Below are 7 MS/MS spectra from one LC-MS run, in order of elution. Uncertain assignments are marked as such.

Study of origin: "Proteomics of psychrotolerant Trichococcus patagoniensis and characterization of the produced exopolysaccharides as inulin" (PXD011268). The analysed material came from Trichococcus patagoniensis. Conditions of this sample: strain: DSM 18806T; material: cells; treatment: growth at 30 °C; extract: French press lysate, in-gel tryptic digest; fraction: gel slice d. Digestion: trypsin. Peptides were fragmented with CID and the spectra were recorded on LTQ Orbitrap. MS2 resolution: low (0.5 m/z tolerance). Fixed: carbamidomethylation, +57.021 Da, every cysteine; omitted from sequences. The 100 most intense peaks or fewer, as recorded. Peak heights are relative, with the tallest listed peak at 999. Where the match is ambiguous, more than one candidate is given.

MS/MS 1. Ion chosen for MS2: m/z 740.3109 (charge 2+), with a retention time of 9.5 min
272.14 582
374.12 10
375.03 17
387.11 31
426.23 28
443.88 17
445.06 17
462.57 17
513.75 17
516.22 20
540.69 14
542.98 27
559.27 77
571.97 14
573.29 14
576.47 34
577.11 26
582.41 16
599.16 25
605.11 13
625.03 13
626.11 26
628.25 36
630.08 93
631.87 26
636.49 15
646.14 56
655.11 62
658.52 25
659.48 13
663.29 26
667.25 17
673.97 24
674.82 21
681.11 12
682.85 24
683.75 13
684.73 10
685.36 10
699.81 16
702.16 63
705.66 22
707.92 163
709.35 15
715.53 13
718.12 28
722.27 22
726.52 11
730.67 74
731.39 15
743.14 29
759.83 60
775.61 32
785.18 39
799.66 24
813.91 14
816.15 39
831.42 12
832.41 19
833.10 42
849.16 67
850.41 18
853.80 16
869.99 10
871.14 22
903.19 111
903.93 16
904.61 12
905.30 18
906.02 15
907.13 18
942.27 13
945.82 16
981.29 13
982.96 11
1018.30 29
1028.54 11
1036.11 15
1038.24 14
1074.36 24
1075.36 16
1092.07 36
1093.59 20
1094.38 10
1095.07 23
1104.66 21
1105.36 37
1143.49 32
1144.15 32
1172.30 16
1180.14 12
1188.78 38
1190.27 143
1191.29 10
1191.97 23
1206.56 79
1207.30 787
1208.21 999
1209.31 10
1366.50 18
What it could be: {"LGGM[Oxidation]SN[Deamidated]SGEGGEDPR": "90%"}
Formula: C56H90N18O27S
Cleavages seen: 8 of 14
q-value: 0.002
Protein: Glutamate synthase (NADH) large subunit (C8U37_10539, A0A2T5IMV9)
Location: 906-920
Marked peaks: y2 at 272.14 | y3 at 387.11 | b6 at 577.11 | y6 at 630.08 | y13 2+ at 655.11 | y8 at 816.15 | b9-NH3 at 833.10 | y9 at 903.19 | y10 at 1018.30 | y11 at 1105.36 | b13-H2O at 1190.27 | b13 at 1208.21 | b13 isotope at 1209.31

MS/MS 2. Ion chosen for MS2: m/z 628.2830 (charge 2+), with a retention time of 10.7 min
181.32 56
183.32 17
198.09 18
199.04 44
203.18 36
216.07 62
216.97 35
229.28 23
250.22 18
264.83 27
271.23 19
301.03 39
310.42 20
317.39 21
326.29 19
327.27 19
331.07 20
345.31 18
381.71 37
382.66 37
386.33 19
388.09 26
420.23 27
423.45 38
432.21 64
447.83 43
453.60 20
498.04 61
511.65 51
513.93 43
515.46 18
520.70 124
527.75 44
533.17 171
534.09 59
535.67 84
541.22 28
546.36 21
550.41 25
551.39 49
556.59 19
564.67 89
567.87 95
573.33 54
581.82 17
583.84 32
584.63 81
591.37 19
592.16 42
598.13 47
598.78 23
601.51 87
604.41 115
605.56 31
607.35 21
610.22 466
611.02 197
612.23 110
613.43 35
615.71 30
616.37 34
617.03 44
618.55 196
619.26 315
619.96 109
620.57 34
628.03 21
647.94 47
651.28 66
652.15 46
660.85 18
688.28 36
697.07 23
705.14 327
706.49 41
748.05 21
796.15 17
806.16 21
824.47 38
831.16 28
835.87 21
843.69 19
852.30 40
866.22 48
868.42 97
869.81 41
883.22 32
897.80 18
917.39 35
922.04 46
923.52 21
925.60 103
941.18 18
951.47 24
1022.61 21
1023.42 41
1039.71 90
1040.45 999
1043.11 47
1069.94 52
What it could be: {"SQN[Deamidated]GYTATDAAR": "99%"}
Formula: C50H78N16O22
Cleavages seen: 7 of 11
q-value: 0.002
Protein: Zn-dependent protease (C8U37_103134, A0A2T5IPL0)
Location: 39-50
Marked peaks: b2-NH3 at 199.04 | b2 at 216.07 | b3 at 331.07 | b4 at 388.09 | y4 at 432.21 | y10 2+ at 520.70 | y5 or b5-H2O at 533.17 | y11 2+ at 584.63 | y6 at 604.41 | y6 isotope at 605.56 | parent-H2O 2+ at 619.26 | y7-NH3 at 688.28 | y7 at 705.14 | b8 at 824.47 | y8 at 868.42 | y9 at 925.60 | y10-NH3 at 1023.42 | y10 at 1040.45

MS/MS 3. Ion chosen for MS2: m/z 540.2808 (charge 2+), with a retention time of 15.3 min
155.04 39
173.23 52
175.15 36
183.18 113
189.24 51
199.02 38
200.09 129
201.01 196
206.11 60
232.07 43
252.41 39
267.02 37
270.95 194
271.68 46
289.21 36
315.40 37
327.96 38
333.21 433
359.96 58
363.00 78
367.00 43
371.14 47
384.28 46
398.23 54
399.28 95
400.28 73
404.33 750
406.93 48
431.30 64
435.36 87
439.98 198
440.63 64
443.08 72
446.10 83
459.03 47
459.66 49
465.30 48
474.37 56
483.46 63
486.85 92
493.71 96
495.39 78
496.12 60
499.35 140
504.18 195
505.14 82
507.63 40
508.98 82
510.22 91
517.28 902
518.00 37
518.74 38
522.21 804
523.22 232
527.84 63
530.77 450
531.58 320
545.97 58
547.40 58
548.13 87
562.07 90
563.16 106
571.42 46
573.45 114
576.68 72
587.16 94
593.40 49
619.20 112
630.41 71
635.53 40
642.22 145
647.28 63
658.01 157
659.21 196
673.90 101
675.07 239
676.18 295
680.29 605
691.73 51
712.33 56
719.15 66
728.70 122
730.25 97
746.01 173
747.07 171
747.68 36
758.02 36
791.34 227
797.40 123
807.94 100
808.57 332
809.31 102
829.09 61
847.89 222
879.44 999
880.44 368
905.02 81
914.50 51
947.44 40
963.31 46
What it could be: {"AQAQ[Deamidated]YIATGR": "65%", "AQ[Deamidated]AQYIATGR": "25%"}
Protein: Small ribosomal subunit protein uS9 (rpsI, A0A2T5IHG6)
Location: 2-11
Marked peaks, taking the likeliest candidate: y1 at 175.15 | b2-NH3 at 183.18 | b2 at 200.09 | y2 at 232.07 | b3 at 270.95 | y3 at 333.21 | y4 at 404.33 | y5 at 517.28 | b5 at 563.16 | b6-NH3 at 659.21 | b6 at 676.18 | y6 at 680.29 | b7-NH3 at 730.25 | y7-H2O at 791.34 | y7 at 809.31 | y8 at 880.44

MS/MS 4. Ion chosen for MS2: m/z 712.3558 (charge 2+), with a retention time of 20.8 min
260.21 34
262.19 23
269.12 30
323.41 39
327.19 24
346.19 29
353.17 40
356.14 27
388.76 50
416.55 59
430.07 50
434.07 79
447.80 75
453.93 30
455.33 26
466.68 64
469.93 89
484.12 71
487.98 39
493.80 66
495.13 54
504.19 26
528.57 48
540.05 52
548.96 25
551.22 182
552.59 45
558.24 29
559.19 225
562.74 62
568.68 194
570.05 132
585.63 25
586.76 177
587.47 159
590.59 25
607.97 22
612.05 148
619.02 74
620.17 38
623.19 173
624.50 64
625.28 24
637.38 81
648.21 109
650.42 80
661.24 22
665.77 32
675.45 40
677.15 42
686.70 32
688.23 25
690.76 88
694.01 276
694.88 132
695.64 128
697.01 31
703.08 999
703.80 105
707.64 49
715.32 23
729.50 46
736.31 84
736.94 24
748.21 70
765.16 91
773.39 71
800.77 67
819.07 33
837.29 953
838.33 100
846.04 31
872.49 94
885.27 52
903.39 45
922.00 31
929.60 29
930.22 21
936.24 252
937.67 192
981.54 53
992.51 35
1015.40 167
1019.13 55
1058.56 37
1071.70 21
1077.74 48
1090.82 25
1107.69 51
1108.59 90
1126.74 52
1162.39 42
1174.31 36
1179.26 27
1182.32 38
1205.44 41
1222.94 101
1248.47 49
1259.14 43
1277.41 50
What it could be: {"VTDN[Deamidated]GVTIEM[Oxidation]TVK": "80%", "anything else": "20%"}
Marked peaks: b5-H2O at 469.93 | a6 at 559.19 | b6-NH3 at 570.05 | y5 at 623.19 | b7 at 688.23 | parent-H2O 2+ at 703.08 | y6 at 736.31 | y7 at 837.29 | y7 isotope at 838.33 | b9 at 930.22 | y8 at 936.24 | y10 at 1108.59 | y11-H2O at 1205.44 | b12 at 1277.41

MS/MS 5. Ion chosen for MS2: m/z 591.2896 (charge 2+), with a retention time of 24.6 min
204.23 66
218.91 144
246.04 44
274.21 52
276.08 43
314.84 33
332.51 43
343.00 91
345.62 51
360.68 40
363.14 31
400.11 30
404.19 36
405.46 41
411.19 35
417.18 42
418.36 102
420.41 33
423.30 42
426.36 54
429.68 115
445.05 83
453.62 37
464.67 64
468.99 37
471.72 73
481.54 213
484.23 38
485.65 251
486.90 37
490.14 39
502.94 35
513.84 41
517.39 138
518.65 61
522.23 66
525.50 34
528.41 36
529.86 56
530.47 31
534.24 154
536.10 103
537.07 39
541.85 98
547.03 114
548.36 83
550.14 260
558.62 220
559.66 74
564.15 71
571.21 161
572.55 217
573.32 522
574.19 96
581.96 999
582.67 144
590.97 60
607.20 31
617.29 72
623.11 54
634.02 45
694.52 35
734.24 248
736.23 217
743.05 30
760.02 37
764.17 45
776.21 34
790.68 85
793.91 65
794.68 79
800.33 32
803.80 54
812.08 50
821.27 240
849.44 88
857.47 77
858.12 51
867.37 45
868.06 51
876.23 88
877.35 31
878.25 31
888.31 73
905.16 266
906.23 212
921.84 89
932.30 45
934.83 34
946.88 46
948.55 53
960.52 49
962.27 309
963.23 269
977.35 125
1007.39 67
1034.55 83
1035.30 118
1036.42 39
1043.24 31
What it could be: {"M[Oxidation]AGPNFELTGK selected as M+1": "99%"}
Formula: C51H81N13O17S
Cleavages seen: 7 of 10
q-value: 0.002
Protein: 1-(5-phosphoribosyl)-5-[(5-phosphoribosylamino)methylideneamino] imidazole-4-carboxamide isomerase (hisA, A0A2T5IDA0)
Location: 176-186
Marked peaks: b2 at 218.91 | b3 at 276.08 | y4-H2O at 400.11 | b5-H2O at 468.99 | y9 2+ at 481.54 | b5 at 486.90 | y10 2+ at 517.39 | y5 at 547.03 | parent-H2O 2+ at 581.96 | b6 at 634.02 | b8-H2O at 858.12 | b8 at 876.23 | b8 isotope at 877.35 | y8-NH3 at 888.31 | y8 at 905.16 | y9 at 962.27 | b9 at 977.35

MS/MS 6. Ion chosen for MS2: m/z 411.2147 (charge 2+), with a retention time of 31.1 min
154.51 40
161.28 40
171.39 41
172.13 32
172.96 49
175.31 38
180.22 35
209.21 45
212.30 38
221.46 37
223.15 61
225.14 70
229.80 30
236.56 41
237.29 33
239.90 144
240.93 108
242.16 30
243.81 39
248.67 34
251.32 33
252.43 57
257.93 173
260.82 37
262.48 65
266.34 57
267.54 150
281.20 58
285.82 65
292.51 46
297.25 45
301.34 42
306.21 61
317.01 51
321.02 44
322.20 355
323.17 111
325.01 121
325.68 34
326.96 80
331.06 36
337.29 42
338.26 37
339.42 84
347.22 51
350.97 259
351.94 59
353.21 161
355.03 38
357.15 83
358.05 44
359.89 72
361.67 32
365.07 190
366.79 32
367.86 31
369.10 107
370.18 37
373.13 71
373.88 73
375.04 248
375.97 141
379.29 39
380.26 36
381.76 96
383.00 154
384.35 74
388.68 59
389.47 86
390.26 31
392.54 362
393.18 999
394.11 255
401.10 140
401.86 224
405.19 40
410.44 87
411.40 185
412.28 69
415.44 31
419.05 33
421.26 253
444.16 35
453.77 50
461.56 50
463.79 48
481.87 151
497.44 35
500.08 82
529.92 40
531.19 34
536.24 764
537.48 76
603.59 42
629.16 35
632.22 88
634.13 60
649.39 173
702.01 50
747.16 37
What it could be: {"N[Deamidated]GIDVFR": "99%"}
Formula: C36H56N10O12
Cleavages seen: 4 of 6
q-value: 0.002
Protein: Pyruvate carboxylase (C8U37_10548, A0A2T5IMW3)
Location: 635-641
Marked peaks: b2 at 172.96 | y2 at 322.20 | b4 at 401.10 | y3 at 421.26 | y4 at 536.24 | y5 at 649.39

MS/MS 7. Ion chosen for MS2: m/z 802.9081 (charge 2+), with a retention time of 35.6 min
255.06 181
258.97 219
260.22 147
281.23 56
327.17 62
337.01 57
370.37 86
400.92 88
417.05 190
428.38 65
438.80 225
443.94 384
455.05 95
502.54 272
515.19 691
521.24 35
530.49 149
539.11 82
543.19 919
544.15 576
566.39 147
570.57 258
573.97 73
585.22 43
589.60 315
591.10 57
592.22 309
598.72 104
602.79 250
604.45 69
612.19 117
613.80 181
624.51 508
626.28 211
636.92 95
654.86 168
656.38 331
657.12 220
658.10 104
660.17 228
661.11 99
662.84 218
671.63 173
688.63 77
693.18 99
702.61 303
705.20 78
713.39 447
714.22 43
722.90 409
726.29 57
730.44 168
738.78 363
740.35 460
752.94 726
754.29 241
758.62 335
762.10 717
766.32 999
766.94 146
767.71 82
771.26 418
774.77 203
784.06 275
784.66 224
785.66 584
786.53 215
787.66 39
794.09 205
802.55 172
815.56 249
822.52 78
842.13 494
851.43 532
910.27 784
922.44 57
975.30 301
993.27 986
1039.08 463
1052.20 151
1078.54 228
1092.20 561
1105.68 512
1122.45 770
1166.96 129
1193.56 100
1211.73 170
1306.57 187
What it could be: {"VQALAEAAREN[Deamidated]GLDF": "95%"}
Formula: C69H109N19O25
Cleavages seen: 6 of 14
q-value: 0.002
Protein: Large ribosomal subunit protein uL18 (rplR, A0A2T5IP88)
Location: 104-118
Marked peaks: a5 at 455.05 | b6 at 612.19 | b13 2+ at 662.84 | a8 at 726.29 | b8 at 754.29 | y7 at 851.43 | b9 at 910.27 | y8 at 922.44 | y9 at 993.27 | y10 at 1122.45 | y11 or b12-H2O at 1193.56 | y12 or b13-H2O at 1306.57